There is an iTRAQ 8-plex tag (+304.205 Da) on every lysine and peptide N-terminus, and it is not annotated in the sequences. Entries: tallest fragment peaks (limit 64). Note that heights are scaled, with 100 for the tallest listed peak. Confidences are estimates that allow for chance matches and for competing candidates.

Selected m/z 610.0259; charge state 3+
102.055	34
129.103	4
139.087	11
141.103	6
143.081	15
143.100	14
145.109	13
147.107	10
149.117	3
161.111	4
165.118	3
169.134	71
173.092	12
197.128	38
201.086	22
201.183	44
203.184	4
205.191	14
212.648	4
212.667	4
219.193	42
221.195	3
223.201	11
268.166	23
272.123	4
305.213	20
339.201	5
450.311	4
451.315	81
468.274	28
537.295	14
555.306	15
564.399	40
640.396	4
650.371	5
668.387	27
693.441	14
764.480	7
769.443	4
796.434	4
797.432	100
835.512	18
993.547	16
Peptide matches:
1) YSLEPVAAELK (firm, 99%)
Calculated monoisotopic mass: 1827.0603 Da | Error: -2.4 ppm | Bonds covered: 9 of 10 | Order not fixed by the main ion series: P5-V6
Fragment matches: b4 (797.432) | y1 (451.315) | internal PV-CO (169.134) | y2 (564.399) | internal PV (197.128) | imm. E (102.055) | b1 (468.274) | b3 (668.387) | internal PVA (268.166) | internal AE (201.086) | tag ion (305.213) | y5 (835.512) | b6 (993.547) | b2 (555.306) | internal AA (143.081) | y3 (693.441) | b2-H2O (537.295) | internal AE-CO (173.092) | y4 (764.480) | b3-H2O (650.371) | internal PVAA (339.201) | internal AAE (272.123) | a3 (640.396)

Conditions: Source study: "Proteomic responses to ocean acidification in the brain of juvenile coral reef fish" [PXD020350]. The analysed material came from Acanthochromis polyacanthus. Sample details: material: whole brain; time: juvenile, 5 weeks old; extract: protein, tryptic peptides, SCX fractionated; mixed channels: control and elevated CO2 (short-term, long-term, inter-generational) for sensitive and tolerant parental phenotypes. The enzyme used for digestion was trypsin. MS used: Q Exactive HF.